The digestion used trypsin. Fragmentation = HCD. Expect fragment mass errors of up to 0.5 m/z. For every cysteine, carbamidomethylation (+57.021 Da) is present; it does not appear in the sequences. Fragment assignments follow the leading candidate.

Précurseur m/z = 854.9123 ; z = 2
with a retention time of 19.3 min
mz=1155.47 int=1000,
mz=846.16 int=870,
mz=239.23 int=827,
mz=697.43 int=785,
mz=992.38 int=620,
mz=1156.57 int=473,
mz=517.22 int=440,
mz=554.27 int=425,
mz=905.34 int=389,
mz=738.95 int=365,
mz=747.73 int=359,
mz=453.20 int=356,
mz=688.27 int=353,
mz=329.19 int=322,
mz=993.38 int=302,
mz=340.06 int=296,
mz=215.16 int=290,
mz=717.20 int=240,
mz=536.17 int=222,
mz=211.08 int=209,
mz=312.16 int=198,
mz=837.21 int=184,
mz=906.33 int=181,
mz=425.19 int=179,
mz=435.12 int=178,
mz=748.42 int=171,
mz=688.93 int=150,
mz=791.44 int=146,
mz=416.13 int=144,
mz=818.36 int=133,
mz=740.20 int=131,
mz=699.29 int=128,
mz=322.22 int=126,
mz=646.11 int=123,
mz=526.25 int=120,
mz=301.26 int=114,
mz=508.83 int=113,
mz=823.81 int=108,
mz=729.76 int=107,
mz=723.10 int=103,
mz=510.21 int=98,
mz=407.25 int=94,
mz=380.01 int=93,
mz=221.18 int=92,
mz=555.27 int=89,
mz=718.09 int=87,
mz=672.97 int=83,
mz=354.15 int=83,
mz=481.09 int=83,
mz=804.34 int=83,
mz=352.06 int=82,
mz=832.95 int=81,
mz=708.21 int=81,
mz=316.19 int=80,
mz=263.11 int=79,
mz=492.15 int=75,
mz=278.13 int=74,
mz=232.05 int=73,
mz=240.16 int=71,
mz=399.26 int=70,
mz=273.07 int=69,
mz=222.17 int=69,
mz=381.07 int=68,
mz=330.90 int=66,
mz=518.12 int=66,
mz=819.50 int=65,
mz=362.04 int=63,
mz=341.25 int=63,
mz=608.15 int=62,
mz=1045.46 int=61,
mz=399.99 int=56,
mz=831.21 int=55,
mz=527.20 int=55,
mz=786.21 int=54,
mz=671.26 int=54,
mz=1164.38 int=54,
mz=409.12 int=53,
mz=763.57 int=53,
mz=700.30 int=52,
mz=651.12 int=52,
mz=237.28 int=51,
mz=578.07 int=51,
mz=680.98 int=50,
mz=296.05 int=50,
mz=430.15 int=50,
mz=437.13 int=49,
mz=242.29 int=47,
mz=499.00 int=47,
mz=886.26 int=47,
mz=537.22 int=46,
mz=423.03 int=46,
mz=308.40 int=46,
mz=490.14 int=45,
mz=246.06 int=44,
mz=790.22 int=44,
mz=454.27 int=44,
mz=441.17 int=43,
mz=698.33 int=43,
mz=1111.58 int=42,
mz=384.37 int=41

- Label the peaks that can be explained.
  232.05 = y2, 329.19 = y3, 416.13 = y4, 517.22 = y5, 818.36 = y8, 905.34 = y9, 992.38 = y10, 1155.47 = y11, 697.43 = y13(2+), 747.73 = y14(2+), 215.16 = b2, 316.19 = b3, 453.20 = b4, 554.27 = b5, 804.34 = b7, 312.16 = y3-NH3, 435.12 = b4-H2O, 536.17 = b5-H2O, 1045.46 = b10-H2O, 425.19 = a4, 526.25 = a5, 699.29 = b6-H2O or y7-H2O, 717.20 = y7 or b6, 846.16 = p-H2O(2+), 454.27 = b4 isotope, 518.12 = y5 isotope, 555.27 = b5 isotope, 819.50 = y8 isotope, 906.33 = y9 isotope, 993.38 = y10 isotope, 1156.57 = y11 isotope

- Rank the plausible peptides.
  TITHTYSSTAETSPGR
Confidence: 99%

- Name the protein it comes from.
  Uncharacterized acyl--CoA ligase YhfT (yhfT, O07619), residues 2 to 17.

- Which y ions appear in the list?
  y2, y3, y4, y5, y8, y9, y10, y11, y13 and y14.

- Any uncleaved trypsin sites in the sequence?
  There are none.

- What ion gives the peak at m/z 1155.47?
  The m/z 1155.47 peak is y11, meaning the last 11 residues (YSSTAETSPGR), charge 1+.